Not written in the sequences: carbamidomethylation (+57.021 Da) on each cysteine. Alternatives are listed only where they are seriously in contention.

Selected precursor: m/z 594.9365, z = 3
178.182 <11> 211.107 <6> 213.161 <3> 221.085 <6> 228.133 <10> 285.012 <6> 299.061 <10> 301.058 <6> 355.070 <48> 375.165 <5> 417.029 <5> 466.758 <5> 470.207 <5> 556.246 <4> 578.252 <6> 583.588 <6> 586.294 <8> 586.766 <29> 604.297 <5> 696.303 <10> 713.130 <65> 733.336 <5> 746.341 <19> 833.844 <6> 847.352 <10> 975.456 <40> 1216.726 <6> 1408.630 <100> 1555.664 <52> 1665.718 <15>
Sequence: VQM[+15.9949]PNNDHSQVNNNR
Posterior probability: 60%
Close rivals: anything else (40%)
Measured neutral mass: 1781.788 Da
Annotation:
b2-NH3 211.107
b2 228.133
b3 375.165
y12-NH3++ 696.303
y14-NH3++ 833.844
y12 1408.630
y13 1555.664
y14-H2O 1665.718

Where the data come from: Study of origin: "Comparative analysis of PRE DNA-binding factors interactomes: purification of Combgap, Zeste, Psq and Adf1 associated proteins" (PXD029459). The sample analysed here came from Drosophila melanogaster. Sample details: strain: S2 cells; material: nuclear extract; extract: immunoprecipitation eluate. Protease used: trypsin. Spectra from Orbitrap Fusion Lumos.